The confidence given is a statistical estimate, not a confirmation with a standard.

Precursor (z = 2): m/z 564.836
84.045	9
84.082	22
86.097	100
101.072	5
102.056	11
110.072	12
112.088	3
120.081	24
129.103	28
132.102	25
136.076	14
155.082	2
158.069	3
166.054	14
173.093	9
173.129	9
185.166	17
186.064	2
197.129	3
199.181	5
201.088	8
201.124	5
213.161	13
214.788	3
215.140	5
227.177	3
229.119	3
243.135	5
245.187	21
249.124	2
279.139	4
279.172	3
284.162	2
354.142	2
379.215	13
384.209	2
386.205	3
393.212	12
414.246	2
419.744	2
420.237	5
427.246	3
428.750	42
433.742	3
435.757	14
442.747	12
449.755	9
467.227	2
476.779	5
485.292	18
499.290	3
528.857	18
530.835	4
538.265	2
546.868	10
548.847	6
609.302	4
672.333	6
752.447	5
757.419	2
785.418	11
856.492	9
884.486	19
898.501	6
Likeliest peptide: REKEELVLL [0.98]
Modifications: none
Formula: C50H89N13O16
Matched intensity: 43%
Bonds covered: 5 of 8
Protein match: E3 ubiquitin-protein ligase rififylin (RFFL, Q8WZ73)
Protein's organism: Homo sapiens
Observed mass: 1127.657 Da
Residues the ladder does not order: R1-K3
Ion assignments:
84.045	9 E-H2O immonium
84.082	22 K-NH3 immonium
86.097	100 L/I immonium
101.072	5 unassigned
102.056	11 E immonium
110.072	12 unassigned
112.088	3 R-NH3 immonium
120.081	24 unassigned
129.103	28 unassigned
132.102	25 y1
136.076	14 unassigned
155.082	2 unassigned
158.069	3 unassigned
166.054	14 unassigned
173.093	9 unassigned
173.129	9 unassigned
185.166	17 unassigned
186.064	2 unassigned
197.129	3 unassigned
199.181	5 unassigned
201.088	8 unassigned
201.124	5 unassigned
213.161	13 unassigned
214.788	3 unassigned
215.140	5 unassigned
227.177	3 y2-H2O
229.119	3 unassigned
243.135	5 unassigned
245.187	21 y2
249.124	2 unassigned
279.139	4 unassigned
279.172	3 unassigned
284.162	2 unassigned
354.142	2 unassigned
379.215	13 unassigned
384.209	2 b6-H2O²⁺
386.205	3 unassigned
393.212	12 b6²⁺
414.246	2 b3
419.744	2 unassigned
420.237	5 unassigned
427.246	3 unassigned
428.750	42 unassigned
433.742	3 b7-H2O²⁺
435.757	14 unassigned
442.747	12 b7²⁺
449.755	9 unassigned
467.227	2 unassigned
476.779	5 unassigned
485.292	18 unassigned
499.290	3 b8²⁺
528.857	18 unassigned
530.835	4 unassigned
538.265	2 unassigned
546.868	10 unassigned
548.847	6 unassigned
609.302	4 unassigned
672.333	6 b5
752.447	5 unassigned
757.419	2 a6
785.418	11 b6
856.492	9 a7
884.486	19 b7
898.501	6 unassigned

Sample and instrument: In terms of species, the sample is from Homo sapiens. Conditions of this sample: strain: HAP1; material: cultured cells; extract: HLA class I immunopeptides (W6/32 immunoprecipitation). Protease digestion: not performed. Data were collected with HCD fragmentation on Q Exactive HF.